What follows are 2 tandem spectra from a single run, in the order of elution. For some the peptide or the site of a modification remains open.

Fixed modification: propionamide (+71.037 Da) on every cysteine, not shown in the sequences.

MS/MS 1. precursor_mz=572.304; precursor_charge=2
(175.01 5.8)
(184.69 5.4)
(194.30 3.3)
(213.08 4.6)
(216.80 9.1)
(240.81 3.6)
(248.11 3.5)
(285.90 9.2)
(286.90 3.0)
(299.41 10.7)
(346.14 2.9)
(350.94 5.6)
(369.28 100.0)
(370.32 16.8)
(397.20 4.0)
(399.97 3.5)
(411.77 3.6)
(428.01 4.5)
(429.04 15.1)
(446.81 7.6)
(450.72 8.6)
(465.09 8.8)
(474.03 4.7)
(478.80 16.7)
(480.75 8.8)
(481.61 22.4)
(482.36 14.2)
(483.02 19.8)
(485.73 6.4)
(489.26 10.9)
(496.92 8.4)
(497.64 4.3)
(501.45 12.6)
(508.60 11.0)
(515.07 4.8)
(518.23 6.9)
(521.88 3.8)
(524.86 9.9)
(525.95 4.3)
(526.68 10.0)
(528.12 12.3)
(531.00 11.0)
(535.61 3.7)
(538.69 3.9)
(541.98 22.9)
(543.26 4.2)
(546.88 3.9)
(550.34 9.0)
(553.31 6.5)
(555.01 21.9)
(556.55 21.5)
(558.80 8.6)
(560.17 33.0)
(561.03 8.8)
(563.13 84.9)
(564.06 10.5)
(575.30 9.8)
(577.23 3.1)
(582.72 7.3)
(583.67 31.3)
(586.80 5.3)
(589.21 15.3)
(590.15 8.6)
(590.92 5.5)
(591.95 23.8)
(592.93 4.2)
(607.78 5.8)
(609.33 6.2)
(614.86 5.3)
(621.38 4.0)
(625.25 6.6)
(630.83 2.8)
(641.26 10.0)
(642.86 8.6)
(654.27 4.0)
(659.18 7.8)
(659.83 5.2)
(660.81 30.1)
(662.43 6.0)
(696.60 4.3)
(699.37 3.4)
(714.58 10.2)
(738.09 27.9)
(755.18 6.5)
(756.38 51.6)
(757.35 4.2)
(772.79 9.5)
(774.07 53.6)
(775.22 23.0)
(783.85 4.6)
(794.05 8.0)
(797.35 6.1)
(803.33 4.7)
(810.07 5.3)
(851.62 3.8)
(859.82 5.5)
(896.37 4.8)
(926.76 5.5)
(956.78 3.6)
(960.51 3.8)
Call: TDETITLPPR selected as M+1, probability 0.99
Residues whose order the peaks leave open: T1-E3, T4-I5
Assigned peaks: [(175.01, "y1"), (346.14, "b3"), (369.28, "y3"), (370.32, "y3 13C"), (429.04, "b4-H2O"), (482.36, "y4"), (560.17, "b5"), (561.03, "b5 13C"), (563.13, "prec-H2O++"), (583.67, "y5"), (756.38, "b7-H2O"), (757.35, "b7-H2O 13C")]

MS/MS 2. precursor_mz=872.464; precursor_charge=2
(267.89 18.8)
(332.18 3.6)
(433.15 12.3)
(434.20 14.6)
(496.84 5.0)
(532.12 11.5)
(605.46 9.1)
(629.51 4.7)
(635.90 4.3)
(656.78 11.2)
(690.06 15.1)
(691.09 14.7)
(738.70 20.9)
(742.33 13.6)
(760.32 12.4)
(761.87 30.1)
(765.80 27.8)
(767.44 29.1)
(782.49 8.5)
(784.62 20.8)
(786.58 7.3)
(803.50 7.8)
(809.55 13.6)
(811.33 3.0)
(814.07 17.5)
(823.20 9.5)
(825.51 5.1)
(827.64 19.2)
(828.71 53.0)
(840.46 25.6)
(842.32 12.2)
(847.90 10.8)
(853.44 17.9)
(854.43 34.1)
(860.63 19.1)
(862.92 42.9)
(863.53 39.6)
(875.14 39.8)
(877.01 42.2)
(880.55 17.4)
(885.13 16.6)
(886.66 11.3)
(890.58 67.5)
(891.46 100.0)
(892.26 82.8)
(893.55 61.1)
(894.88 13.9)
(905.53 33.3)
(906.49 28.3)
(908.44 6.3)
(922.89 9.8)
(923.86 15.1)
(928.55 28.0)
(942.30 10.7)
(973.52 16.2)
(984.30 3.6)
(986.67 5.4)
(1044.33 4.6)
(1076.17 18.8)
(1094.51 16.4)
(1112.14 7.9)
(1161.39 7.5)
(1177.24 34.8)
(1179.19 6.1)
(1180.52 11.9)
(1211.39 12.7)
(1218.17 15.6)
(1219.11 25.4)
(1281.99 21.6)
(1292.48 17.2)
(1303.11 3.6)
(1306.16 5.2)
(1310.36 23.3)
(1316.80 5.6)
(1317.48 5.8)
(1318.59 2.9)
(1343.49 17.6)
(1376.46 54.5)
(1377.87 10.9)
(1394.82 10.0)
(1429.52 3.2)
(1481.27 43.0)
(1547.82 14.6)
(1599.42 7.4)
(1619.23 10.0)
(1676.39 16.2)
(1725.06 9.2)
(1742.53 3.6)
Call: unidentified

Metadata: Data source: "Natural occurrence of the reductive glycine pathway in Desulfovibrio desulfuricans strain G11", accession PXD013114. The sample comes from Desulfovibrio falkowii. Tests whether Desulfovibrio desulfuricans strain G11 fixes CO2 through the reductive glycine pathway. Label-free proteomes of cells grown autotrophically (H2/CO2/sulphate) were compared with cells grown heterotrophically with added acetate (acetate/H2/CO2/sulphate), in biological replicates; only two heterotrophic runs are in this set. Sample details: strain: G11 (DSM 7057); material: cells; medium: heterotrophic (acetate/H2/CO2/sulphate); time: late exponential phase. Protein digestion was performed with trypsin. Acquisition details: instrument LTQ Orbitrap, fragmentation CID. Fragment masses are of low resolution, good to about 0.5 m/z.